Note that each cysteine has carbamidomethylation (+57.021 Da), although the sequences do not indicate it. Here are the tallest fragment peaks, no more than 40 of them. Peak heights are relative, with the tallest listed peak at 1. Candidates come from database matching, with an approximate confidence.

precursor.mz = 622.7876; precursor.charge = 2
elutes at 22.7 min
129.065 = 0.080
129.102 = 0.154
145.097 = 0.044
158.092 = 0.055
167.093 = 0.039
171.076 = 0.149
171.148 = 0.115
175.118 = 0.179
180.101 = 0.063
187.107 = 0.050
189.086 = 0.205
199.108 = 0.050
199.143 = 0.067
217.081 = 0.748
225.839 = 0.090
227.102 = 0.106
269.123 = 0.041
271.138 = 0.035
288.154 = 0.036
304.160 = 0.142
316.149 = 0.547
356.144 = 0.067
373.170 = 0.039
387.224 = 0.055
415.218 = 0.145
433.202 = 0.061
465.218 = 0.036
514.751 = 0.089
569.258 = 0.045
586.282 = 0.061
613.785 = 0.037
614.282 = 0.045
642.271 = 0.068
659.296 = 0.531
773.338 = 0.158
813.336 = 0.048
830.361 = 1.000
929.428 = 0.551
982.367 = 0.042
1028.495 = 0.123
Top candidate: TDVVGNPEEER
ID confidence: almost certain
Modifications: none
Calculated mass: 1243.5681 Da
Error: -6.0 ppm
Intensity explained: 88%
Protein's organism: Homo sapiens
Measured neutral mass: 1243.561 Da
Peptide ends: one end was not made by the enzyme
Stretches of unproven order: T1-D2, P7-E8
Annotation:
129.065 = 0.080 none
129.102 = 0.154 none
145.097 = 0.044 none
158.092 = 0.055 y1-NH3
167.093 = 0.039 none
171.076 = 0.149 none
171.148 = 0.115 internal VV-CO
175.118 = 0.179 y1
180.101 = 0.063 none
187.107 = 0.050 none
189.086 = 0.205 a2
199.108 = 0.050 internal PE-CO
199.143 = 0.067 internal VV
217.081 = 0.748 b2
225.839 = 0.090 none
227.102 = 0.106 internal PE
269.123 = 0.041 internal GNP
271.138 = 0.035 internal VGN
288.154 = 0.036 a3
304.160 = 0.142 y2
316.149 = 0.547 b3
356.144 = 0.067 internal PEE
373.170 = 0.039 none
387.224 = 0.055 a4
415.218 = 0.145 b4
433.202 = 0.061 y3
465.218 = 0.036 y8 2+
514.751 = 0.089 y9 2+
569.258 = 0.045 b6-NH3
586.282 = 0.061 b6
613.785 = 0.037 prec-H2O 2+
614.282 = 0.045 prec-H2O 2+ isotope
642.271 = 0.068 y5-NH3
659.296 = 0.531 y5
773.338 = 0.158 y6
813.336 = 0.048 y7-NH3
830.361 = 1.000 y7
929.428 = 0.551 y8
982.367 = 0.042 none
1028.495 = 0.123 y9

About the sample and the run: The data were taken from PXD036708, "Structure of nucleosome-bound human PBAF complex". Source species: Homo sapiens. The sample: strain: Expi293F; material: purified recombinant PBAF complex bound to acetylated nucleosome; treatment: DSS cross-linking with ADP-BeF3. Protease used: trypsin. Measured on Q Exactive (HCD).